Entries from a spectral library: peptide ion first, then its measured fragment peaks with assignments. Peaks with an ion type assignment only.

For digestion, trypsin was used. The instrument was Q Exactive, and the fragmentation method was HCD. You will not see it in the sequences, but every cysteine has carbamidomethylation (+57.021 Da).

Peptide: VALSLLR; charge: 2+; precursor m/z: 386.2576
- 60.0452 <2> (imm S)
- 72.0816 <100> (imm V)
- 86.0971 <73> (imm L/I)
- 143.1179 <37> (a2)
- 157.1336 <6> (internal AL-CO)
- 158.0923 <3> (y1-NH3)
- 171.1127 <28> (b2)
- 173.1285 <4> (internal LS-CO)
- 175.1189 <27> (y1)
- 183.1127 <1> (internal LS-H2O)
- 185.1286 <4> (internal AL)
- 199.1806 <2> (internal LL-CO)
- 201.1234 <7> (internal LS)
- 227.1749 <1> (internal LL)
- 271.1754 <6> (y2-NH3)
- 284.1961 <1> (b3)
- 288.2027 <26> (y2)
- 301.2058 <2> (y5^2)
- 384.2620 <1> (y3-NH3)
- 401.2868 <22> (y3)
- 488.3182 <23> (y4)
- 601.4024 <28> (y5)
- 672.4396 <12> (y6)
Chance of being right: 99%

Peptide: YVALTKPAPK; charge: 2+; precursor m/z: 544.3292
- 84.0813 <5> (imm K-NH3)
- 86.0971 <7> (imm L/I)
- 129.1023 <10> (y1-H2O)
- 130.0866 <1> (y1-NH3)
- 136.0756 <51> (imm Y)
- 143.1187 <1> (internal VA-CO)
- 147.1127 <3> (y1)
- 157.1337 <7> (internal AL-CO)
- 169.0968 <1> (internal PA)
- 171.1118 <1> (internal VA)
- 185.1276 <3> (internal AL)
- 215.1383 <3> (internal LT)
- 226.1544 <3> (y2-H2O)
- 230.1492 <4> (internal TK)
- 235.1439 <100> (a2)
- 244.1652 <14> (y2)
- 263.1386 <43> (b2)
- 286.1732 <1> (internal ALT)
- 315.2020 <2> (y3)
- 334.1758 <24> (b3)
- 377.7458 <4> (y7^2)
- 404.2574 <2> (y8-H2O^2)
- 412.2549 <21> (y4)
- 413.2623 <32> (y8^2)
- 462.7972 <9> (y9^2)
- 540.3533 <6> (y5)
- 623.3843 <1> (y6-H2O)
- 641.3974 <23> (y6)
- 754.4804 <19> (y7)
- 807.5076 <4> (y8-H2O)
- 825.5191 <73> (y8)
- 844.4950 <1> (b8)
Chance of being right: 99%